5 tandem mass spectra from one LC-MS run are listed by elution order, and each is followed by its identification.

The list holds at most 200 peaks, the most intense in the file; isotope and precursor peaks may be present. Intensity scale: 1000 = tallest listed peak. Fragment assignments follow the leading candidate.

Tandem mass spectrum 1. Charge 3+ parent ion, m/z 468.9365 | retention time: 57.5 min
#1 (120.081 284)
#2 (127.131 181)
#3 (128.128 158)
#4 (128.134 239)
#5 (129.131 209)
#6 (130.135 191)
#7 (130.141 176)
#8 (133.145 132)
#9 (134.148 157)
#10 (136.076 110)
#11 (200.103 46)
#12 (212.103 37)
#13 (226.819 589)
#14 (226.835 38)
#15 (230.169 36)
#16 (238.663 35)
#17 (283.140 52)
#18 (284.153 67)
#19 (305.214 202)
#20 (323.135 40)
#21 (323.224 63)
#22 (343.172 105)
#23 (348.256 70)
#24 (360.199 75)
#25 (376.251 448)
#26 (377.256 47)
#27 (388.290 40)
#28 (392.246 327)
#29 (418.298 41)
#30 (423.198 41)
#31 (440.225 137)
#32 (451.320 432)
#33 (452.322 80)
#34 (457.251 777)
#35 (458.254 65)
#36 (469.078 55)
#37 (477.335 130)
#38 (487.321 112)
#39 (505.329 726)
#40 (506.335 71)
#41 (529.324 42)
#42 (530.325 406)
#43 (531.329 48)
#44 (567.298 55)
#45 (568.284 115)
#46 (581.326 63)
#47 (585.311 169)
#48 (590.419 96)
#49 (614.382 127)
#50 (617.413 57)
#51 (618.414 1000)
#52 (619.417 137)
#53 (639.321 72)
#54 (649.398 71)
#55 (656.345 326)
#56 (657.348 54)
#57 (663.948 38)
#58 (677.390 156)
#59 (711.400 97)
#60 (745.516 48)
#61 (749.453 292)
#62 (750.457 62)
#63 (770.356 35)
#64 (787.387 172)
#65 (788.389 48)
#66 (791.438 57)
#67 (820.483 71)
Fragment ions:
360.199 y3
457.251 y4
585.311 y5
656.345 y6
787.387 y7
392.246 b1
505.329 b2
618.414 b3
749.453 b4
820.483 b5
343.172 y3-17
440.225 y4-17
568.284 y5-17
639.321 y6-17
770.356 y7-17
487.321 b2-18
477.335 a2
590.419 a3
200.103 internal AQ
212.103 internal PN
283.140 internal PNA
305.214 intact tag
127.131 reporter
128.128 reporter
128.134 reporter
129.131 reporter
130.135 reporter
130.141 reporter
133.145 reporter
134.148 reporter
458.254 y4 iso1
506.335 b2 iso1
619.417 b3 iso1
657.348 y6 iso1
750.457 b4 iso1
788.389 y7 iso1
Top hit: [TMTpro]-SLLMAQPNAR (0.99)
Error: -0.2 ppm

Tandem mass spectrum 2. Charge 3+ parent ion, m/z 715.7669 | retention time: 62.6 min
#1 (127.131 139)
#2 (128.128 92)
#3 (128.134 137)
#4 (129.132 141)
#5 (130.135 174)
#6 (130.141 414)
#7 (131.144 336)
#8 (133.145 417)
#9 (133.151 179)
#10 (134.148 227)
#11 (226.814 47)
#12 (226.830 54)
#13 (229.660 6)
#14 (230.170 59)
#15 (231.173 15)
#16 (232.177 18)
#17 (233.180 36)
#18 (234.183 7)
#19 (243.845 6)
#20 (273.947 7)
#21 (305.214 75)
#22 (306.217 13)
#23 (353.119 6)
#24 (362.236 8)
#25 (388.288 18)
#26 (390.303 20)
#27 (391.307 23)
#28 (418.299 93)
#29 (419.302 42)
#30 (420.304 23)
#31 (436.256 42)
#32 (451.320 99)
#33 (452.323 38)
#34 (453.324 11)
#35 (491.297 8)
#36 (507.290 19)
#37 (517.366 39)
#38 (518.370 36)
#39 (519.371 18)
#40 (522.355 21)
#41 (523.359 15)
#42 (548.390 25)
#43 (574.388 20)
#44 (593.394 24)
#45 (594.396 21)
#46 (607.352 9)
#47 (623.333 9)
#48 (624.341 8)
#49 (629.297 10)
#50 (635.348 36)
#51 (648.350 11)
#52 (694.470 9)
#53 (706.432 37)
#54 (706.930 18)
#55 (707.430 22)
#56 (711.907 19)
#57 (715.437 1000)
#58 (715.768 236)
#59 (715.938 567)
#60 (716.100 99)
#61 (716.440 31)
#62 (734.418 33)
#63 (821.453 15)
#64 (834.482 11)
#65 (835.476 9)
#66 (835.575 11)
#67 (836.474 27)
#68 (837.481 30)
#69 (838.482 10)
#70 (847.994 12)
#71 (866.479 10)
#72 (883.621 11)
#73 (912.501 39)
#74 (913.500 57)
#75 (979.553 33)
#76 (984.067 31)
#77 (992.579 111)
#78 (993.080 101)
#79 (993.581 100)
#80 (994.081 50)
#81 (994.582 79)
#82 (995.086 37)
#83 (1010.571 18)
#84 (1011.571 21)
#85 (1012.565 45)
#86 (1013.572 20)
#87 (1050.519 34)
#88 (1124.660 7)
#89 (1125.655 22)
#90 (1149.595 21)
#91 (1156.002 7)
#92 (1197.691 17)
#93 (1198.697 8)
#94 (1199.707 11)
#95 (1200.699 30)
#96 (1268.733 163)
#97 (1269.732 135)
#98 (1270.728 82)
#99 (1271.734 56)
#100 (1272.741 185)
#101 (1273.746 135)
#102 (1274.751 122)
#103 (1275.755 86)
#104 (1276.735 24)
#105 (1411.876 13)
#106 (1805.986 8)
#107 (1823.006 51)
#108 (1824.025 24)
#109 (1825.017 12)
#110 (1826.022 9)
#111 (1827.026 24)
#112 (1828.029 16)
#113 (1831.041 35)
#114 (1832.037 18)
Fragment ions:
451.320 y1
883.621 y2
548.390 y4^2
1411.876 y7
706.432 y7^2
436.256 b1
507.290 b2
635.348 b3
734.418 b4
821.453 b5
1050.519 b7
1149.595 b8
847.994 b10^2
607.352 a3
715.768 precursor^3
305.214 intact tag
127.131 reporter
128.128 reporter
128.134 reporter
129.132 reporter
130.135 reporter
130.141 reporter
131.144 reporter
133.145 reporter
133.151 reporter
134.148 reporter
306.217 intact tag iso1
452.323 y1 iso1
453.324 y1 iso2
706.930 y7^2 iso1
707.430 y7^2 iso2
716.100 precursor^3 iso1
716.440 precursor^3 iso2
Top hit: [TMTpro]-MAQVSNDVLK[TMTpro]K[TMTpro] (0.99)
Error: -0.9 ppm

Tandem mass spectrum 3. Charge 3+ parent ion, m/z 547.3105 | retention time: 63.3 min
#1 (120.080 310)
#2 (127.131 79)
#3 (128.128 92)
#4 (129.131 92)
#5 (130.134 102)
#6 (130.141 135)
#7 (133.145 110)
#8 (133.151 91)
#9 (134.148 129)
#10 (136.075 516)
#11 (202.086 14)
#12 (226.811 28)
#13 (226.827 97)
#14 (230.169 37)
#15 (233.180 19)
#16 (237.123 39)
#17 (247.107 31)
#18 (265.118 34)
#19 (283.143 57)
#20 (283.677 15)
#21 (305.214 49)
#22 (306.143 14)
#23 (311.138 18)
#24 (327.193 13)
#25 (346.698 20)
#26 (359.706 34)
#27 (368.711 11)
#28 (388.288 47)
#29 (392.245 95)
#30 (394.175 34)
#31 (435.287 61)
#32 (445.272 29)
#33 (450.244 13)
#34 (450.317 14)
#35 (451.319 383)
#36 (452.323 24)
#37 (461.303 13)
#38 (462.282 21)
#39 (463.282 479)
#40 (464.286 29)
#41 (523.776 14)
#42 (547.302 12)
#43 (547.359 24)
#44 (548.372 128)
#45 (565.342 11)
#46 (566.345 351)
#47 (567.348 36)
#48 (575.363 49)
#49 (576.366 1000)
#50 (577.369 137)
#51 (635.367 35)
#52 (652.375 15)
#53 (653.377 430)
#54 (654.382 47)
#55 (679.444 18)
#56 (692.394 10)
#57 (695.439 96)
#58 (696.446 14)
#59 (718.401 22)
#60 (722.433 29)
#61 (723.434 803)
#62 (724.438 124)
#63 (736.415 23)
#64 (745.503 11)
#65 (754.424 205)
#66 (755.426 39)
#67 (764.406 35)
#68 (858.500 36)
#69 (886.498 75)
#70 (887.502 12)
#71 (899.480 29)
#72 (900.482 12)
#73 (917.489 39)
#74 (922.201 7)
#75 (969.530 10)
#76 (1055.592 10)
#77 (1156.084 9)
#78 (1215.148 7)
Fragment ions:
451.319 y1
566.345 y2
283.677 y2^2
653.377 y3
327.193 y3^2
754.424 y4
917.489 y5
392.245 b1
463.282 b2
576.366 b3
723.434 b4
886.498 b5
635.367 y3-18
736.415 y4-18
368.711 y4-18^2
899.480 y5-18
450.244 y5-18^2
523.776 y6-18^2
445.272 b2-18
969.530 b6-18
435.287 a2
695.439 a4
858.500 a5
237.123 internal YT-28
247.107 internal YT-18
265.118 internal YT
283.143 internal FY-28
311.138 internal FY
120.080 Imm-F
136.075 Imm-Y
305.214 intact tag
127.131 reporter
128.128 reporter
129.131 reporter
130.134 reporter
130.141 reporter
133.145 reporter
133.151 reporter
134.148 reporter
452.323 y1 iso1
464.286 b2 iso1
567.348 y2 iso1
577.369 b3 iso1
654.382 y3 iso1
696.446 a4 iso1
724.438 b4 iso1
755.426 y4 iso1
887.502 b5 iso1
900.482 y5-18 iso1
Top hit: [TMTpro]-SAIFYTSDK[TMTpro] (0.99)
Error: -1.1 ppm

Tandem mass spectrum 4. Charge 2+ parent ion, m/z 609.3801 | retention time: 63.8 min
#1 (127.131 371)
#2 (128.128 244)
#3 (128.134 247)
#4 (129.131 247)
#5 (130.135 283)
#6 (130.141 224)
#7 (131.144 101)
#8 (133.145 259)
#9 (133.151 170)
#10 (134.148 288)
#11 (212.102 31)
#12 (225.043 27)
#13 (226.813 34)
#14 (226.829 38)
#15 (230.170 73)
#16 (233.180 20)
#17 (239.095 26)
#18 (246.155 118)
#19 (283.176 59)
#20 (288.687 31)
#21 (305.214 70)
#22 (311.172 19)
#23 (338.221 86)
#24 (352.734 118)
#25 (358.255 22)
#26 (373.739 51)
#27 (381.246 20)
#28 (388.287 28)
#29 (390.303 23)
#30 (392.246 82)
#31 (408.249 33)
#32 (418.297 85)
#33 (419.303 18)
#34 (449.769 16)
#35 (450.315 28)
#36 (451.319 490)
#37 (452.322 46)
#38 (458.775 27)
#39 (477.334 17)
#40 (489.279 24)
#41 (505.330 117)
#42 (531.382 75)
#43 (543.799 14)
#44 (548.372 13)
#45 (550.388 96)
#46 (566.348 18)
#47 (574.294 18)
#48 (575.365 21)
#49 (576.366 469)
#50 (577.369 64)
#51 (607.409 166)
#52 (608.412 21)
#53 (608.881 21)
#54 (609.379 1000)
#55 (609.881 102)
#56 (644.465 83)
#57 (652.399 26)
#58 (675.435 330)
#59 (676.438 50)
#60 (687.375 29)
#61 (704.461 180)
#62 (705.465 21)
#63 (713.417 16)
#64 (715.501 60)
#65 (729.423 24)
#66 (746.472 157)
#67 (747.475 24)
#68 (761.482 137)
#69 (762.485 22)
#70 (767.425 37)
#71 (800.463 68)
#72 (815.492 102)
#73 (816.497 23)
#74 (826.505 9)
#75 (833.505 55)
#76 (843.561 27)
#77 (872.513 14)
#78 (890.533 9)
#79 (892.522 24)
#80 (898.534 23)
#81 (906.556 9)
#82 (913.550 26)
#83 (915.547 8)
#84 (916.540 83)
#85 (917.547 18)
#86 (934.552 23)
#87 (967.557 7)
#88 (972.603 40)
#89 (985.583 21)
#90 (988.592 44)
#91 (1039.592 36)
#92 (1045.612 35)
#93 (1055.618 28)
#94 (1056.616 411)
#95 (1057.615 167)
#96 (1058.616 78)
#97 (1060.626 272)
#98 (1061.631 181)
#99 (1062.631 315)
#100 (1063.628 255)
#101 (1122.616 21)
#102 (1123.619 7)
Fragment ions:
246.155 y2
574.294 y5
687.375 y6
800.463 y7
418.297 b1
531.382 b2
644.465 b3
715.501 b4
843.561 b5
972.603 b6
390.303 a1
609.379 precursor^2
305.214 intact tag
127.131 reporter
128.128 reporter
128.134 reporter
129.131 reporter
130.135 reporter
130.141 reporter
131.144 reporter
133.145 reporter
133.151 reporter
134.148 reporter
419.303 b1 iso1
609.881 precursor^2 iso1
Top hit: [TMTpro]-LLLAQEAR (0.90)
Error: -0.6 ppm
Probable co-eluting peptide: [TMTpro]-SIAVASTMGPGVK[TMTpro] [z=3] - y1 451.319, b2 505.330, y2 550.388, b3 576.366, y3 607.409, b4 675.435, y4 704.461, b5 746.472, y5 761.482, b6 833.505, y6 892.522, b7 934.552, b9 1122.616

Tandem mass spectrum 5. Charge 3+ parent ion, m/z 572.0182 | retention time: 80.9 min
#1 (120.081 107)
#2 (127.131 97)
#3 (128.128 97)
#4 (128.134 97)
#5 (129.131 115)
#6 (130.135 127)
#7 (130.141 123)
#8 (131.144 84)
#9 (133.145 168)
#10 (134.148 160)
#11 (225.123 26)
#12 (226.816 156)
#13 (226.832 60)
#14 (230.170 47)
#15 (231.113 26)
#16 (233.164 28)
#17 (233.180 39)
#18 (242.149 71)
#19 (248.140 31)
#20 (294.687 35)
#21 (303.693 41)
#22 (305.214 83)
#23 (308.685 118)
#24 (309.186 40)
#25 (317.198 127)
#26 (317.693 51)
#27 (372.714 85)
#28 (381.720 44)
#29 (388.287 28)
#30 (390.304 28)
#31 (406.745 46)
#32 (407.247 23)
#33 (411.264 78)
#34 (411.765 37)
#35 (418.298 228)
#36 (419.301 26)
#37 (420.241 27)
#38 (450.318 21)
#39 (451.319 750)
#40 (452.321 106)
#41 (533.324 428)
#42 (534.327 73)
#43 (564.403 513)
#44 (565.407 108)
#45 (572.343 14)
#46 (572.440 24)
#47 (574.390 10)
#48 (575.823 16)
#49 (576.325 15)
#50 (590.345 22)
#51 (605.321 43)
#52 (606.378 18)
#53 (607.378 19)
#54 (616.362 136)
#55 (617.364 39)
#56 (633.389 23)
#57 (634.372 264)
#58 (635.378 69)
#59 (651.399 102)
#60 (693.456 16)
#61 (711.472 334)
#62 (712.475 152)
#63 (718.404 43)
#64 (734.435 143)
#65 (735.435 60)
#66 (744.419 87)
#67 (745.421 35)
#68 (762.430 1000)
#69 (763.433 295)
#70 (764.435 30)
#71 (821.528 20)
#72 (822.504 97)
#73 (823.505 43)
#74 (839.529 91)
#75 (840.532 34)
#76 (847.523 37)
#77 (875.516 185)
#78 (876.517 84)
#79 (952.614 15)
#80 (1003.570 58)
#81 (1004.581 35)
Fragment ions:
451.319 y1
564.403 y2
711.472 y3
839.529 y4
952.614 y5
418.298 b1
533.324 b2
634.372 b3
762.430 b4
875.516 b5
1003.570 b6
693.456 y3-18
822.504 y4-17
616.362 b3-18
744.419 b4-18
390.304 a1
606.378 a3
734.435 a4
847.523 a5
242.149 internal QI
120.081 Imm-F
305.214 intact tag
127.131 reporter
128.128 reporter
128.134 reporter
129.131 reporter
130.135 reporter
130.141 reporter
131.144 reporter
133.145 reporter
134.148 reporter
419.301 b1 iso1
452.321 y1 iso1
534.327 b2 iso1
565.407 y2 iso1
617.364 b3-18 iso1
635.378 b3 iso1
712.475 y3 iso1
735.435 a4 iso1
745.421 b4-18 iso1
763.433 b4 iso1
764.435 b4 iso2
823.505 y4-17 iso1
840.532 y4 iso1
876.517 b5 iso1
1004.581 b6 iso1
Top hit: [TMTpro]-LDTQIQFLK[TMTpro] (0.99)
Error: +0.3 ppm

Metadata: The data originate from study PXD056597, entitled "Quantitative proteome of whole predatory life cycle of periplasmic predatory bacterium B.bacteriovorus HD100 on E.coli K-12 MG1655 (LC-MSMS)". Sample source (organism): Bdellovibrio bacteriovorus HD100. Sample conditions: strain: HD100 and K-12 MG1655; material: cell pellet; genotype: wild type; medium: Ca/HEPES buffer. The proteins were cleaved with trypsin. Data were collected on Orbitrap Fusion Lumos.